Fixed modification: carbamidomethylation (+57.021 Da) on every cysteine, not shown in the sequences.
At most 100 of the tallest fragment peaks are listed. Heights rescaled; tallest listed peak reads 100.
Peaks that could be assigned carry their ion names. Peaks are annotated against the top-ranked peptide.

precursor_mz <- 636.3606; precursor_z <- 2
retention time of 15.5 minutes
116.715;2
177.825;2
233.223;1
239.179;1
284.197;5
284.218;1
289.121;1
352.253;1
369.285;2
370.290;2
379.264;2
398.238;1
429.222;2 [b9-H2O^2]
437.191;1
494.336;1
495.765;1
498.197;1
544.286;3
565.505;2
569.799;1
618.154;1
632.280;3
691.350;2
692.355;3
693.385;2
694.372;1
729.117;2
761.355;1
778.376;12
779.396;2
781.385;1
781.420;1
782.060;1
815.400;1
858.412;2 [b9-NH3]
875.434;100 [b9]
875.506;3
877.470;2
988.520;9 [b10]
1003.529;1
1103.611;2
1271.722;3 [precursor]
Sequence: MTKAISVSGLHK
Confidence: possible, 55%

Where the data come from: Digestion was done with trypsin. Spectra were recorded on timsTOF Pro using CID fragmentation.